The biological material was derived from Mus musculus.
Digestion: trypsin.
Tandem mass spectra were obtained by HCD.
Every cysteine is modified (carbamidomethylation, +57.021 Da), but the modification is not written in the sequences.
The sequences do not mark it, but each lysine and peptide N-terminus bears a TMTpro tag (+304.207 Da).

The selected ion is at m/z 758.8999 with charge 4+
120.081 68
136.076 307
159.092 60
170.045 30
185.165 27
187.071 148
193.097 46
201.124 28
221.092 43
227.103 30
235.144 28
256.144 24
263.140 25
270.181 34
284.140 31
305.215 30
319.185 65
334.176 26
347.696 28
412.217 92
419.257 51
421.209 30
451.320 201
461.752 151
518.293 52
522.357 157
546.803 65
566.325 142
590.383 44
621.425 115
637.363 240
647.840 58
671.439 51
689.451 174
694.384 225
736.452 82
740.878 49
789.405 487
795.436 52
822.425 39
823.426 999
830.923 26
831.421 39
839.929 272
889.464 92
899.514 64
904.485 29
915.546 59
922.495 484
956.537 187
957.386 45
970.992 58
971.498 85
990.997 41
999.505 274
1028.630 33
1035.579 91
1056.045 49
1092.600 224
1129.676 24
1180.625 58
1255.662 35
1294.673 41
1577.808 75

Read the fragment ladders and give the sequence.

For the precursor at m/z 758.8999 in charge state 4+, the neutral mass is 3031.570 Da.

y ions in order from the C-terminus, measured from water plus a proton (19.018):
y1 451.320: +432.302 = K(+304.21)
y2 522.357: +71.037 = A
y3 621.425: +99.068 = V
y4 736.452: +115.027 = D
y5 899.514: +163.062 = Y
y6 956.537: +57.023 = G
y8 1180.625: +224.088 = a mass that would fit H + S
y9 1294.673: +114.048 = N
y11 1577.808: +283.135 = a mass that would fit P + W
Spacing between the final y ion and MH+: 1454.77 = a stretch of undetermined residues

b series, read from the N-terminus, starting from a proton (1.007):
b1 419.257: +418.250 = N with the terminal +304.21
b2 566.325: +147.068 = F
b3 637.363: +71.038 = A
b4 694.384: +57.021 = G
b5 823.426: +129.042 = E
b6 922.495: +99.069 = V
b7 1035.579: +113.084 = L/I
b8 1092.600: +57.021 = G
b9 1255.662: +163.062 = Y

Given the precursor mass, the b ion at 1255.662 and the y ion at 1577.808 break bonds that are 200.12 apart: a mass that would fit L/I + S, or T + V

Reading, N- to C-terminus: NFAGEVLGY(200.12 Da)(283.135 Da)N(224.088 Da)GYDVAK (unresolved stretches are given as masses). Any L could be I.

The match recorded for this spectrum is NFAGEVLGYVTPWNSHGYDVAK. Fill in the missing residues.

200.12: VT, 200.116 by calculation
283.135: PW, 283.132 by calculation
224.088: SH, 224.091 by calculation
Its calculated mass is 3031.569 Da, and the precursor gives 3031.570.

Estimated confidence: firm
Identified fragments: b(5) (823.426) | y(11)++ (789.405) | b(6) (922.495) | Y immonium (136.076) | y(15)++ (999.505) | y(12)++ (839.929) | b(3) (637.363) | b(4) (694.384) | b(8) (1092.600) | y(1) (451.320) | y(6) (956.537) | y(2) (522.357) | int. GE (187.071) | b(2) (566.325) | y(3) (621.425) | y(13)++ (889.464) | b(7) (1035.579) | y(14)++ isotope (971.498) | y(4) (736.452) | y(11) (1577.808) | F immonium (120.081) | y(5) (899.514) | W immonium (159.092) | y(14)++ (970.992) | y(8) (1180.625) | y(9)++ (647.840) | a(5) (795.436) | b(1) (419.257) | y(16)++ (1056.045) | y(10)++ (740.878) | int. GY-CO (193.097) | int. GY (221.092) | y(15)-NH3++ (990.997) | y(9) (1294.673) | y(12)-NH3++ (831.421) | b(9) (1255.662) | int. VLG (270.181) | int. PW (284.140) | int. GYVT (421.209) | whole tag (305.215) | b(6)-H2O (904.485) | int. VT (201.124) | int. YV-CO (235.144) | int. LGY (334.176) | y(12)-H2O++ (830.923) | int. YV (263.140) | int. PW-CO (256.144)